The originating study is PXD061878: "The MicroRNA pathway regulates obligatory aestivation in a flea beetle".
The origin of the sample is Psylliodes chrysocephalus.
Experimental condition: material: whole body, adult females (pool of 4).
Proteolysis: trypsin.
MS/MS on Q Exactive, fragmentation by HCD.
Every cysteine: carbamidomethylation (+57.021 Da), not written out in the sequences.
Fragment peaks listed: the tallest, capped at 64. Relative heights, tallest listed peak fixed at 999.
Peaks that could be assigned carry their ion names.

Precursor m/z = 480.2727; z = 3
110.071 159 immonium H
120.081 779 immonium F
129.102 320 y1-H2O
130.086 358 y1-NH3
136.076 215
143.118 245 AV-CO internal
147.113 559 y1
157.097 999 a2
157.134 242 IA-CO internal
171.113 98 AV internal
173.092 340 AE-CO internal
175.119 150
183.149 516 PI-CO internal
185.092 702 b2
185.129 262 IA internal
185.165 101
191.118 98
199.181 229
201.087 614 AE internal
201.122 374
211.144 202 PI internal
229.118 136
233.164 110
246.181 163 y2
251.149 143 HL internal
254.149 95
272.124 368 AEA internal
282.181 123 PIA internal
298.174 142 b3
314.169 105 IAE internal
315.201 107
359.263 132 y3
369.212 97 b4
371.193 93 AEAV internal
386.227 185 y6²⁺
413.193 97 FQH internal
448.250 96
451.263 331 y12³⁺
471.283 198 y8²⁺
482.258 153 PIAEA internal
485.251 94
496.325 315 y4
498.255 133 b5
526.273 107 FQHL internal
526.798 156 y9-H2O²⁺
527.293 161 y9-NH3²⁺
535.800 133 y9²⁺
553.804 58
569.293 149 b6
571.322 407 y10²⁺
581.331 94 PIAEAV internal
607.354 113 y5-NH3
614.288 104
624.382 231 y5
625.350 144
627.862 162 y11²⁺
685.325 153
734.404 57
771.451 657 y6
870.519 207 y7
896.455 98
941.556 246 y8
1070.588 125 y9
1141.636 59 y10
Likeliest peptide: SPIAEAVFQHLVK 99%
Modified residues: none; Matched intensity: 83%; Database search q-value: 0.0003; Protein match: Low molecular weight phosphotyrosine protein phosphatase (PSYICH_LOCUS10120, A0A9P0D163); Protein positions: 16-28; Neutral mass: 1437.796 Da; Stretches of unproven order: none